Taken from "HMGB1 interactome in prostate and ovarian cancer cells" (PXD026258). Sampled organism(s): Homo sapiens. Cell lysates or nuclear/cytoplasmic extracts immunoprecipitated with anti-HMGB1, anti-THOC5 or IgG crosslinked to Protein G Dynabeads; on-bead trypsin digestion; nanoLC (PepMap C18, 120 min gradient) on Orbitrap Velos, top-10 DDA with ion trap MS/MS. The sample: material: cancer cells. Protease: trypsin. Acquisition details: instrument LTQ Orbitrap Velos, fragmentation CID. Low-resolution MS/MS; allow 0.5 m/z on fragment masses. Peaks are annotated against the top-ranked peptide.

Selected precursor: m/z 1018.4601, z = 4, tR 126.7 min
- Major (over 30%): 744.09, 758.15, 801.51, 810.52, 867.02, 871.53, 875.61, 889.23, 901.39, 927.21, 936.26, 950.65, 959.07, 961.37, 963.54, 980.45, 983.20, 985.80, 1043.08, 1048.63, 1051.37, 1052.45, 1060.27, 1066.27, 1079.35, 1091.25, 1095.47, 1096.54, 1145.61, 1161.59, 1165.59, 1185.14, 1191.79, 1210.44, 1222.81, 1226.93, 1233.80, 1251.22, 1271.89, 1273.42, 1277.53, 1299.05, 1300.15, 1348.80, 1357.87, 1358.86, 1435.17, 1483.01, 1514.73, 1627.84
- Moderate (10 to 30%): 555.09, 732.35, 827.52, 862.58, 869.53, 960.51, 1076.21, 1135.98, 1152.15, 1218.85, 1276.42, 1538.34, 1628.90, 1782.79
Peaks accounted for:
| m/z | ion |
|---|---|
| 827.52 | b(8) |
| 869.53 | y(7) |
| 985.80 | b(18)^2 |
| 1043.08 | b(19)^2 |
| 1051.37 | y(19)^2 |
| 1095.47 | y(9) |
| 1096.54 | y(9)+i |
| 1135.98 | b(21)^2 |
| 1165.59 | y(21)^2 |
| 1222.81 | y(22)^2 |
| 1348.80 | b(26)-H2O^2 |
| 1357.87 | b(26)^2 or y(11) |
| 1514.73 | b(14) |
| 1627.84 | b(15) |
| 1782.79 | y(16)-H2O or b(33)^2 |
First choice: SLGQNPTEAELQDMINEVDADGN(+0.98)GTIDFPEFLTMMAR
How sure: moderate
Lower-ranked matches: none in contention
Observed mass: 4069.811 Da